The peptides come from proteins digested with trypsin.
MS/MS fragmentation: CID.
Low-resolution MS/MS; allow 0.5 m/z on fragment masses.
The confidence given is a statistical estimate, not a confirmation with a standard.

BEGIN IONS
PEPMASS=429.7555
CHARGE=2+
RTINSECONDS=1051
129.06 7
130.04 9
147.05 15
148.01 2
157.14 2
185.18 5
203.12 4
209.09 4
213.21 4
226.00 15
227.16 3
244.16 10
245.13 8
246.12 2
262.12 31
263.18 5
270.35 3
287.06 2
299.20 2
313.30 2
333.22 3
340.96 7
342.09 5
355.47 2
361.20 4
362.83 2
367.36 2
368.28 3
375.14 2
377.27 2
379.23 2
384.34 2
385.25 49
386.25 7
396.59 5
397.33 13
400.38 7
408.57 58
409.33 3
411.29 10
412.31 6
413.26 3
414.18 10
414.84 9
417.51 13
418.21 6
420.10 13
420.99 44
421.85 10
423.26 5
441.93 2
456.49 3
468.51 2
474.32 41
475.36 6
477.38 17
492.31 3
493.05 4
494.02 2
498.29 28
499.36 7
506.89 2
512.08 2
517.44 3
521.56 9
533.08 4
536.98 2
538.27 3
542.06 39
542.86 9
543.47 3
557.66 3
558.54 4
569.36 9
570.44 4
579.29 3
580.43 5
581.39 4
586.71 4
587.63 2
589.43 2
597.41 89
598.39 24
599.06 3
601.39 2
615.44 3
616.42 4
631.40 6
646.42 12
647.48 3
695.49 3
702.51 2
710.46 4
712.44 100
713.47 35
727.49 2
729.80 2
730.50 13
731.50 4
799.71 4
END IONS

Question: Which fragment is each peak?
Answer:
  147.05 y1
  262.12 y2
  361.20 y3
  474.32 y4
  702.51 y6
  385.25 b3
  498.29 b4
  597.41 b5
  712.44 b6
  130.04 y1-17
  244.16 y2-18
  368.28 b3-17
  580.43 b5-17
  695.49 b6-17
  569.36 a5
  420.99 precursor-18^2+
  386.25 b3 iso1
  475.36 y4 iso1
  499.36 b4 iso1
  598.39 b5 iso1
  713.47 b6 iso1

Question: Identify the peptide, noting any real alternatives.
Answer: RLDLVDK
Confidence: 0.99

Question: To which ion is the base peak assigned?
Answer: The peak at m/z 712.44 is assigned to b6, which represents the first 6 residues (RLDLVD), charge 1+.

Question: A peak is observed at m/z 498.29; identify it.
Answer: m/z 498.29 is assigned as b4, that is, the first 4 residues (RLDL), charge 1+.